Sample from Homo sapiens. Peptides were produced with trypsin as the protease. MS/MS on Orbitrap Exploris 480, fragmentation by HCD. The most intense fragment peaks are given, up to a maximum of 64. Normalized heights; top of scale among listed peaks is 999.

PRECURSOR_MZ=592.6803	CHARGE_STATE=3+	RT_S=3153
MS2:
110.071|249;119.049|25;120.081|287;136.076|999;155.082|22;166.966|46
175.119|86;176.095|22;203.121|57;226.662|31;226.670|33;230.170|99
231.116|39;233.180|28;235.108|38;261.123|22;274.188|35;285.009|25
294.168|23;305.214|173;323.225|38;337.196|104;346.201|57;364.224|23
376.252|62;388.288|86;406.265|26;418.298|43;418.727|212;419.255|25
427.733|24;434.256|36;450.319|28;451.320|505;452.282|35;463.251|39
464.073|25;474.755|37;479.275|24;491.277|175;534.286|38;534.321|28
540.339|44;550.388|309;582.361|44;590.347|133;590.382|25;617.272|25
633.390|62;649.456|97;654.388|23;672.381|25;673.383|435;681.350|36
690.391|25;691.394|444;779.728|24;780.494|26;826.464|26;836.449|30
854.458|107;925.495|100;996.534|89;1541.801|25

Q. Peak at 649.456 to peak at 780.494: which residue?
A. The two peaks differ by 131.038; this matches methionine (M), residue mass 131.040.

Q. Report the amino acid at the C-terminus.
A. Residue: lysine (K).

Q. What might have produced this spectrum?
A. (+304.21)-ADVTYAAMVVK(+304.21) 99%

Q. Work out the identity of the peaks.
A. 136.076 imm(Y), 203.121 int MV-CO, 231.116 int MV, 235.108 int YA, 305.214 tag ion, 376.252 b(1), 451.320 y(1), 491.277 b(2), 550.388 y(2), 590.347 b(3), 649.456 y(3), 673.383 b(4)-H2O, 691.394 b(4), 780.494 y(4), 826.464 a(5), 836.449 b(5)-H2O, 854.458 b(5), 925.495 b(6), 996.534 b(7)

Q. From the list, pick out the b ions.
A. b1, b2, b3, b4, b5, b6 and b7.

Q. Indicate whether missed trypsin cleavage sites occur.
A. None were missed.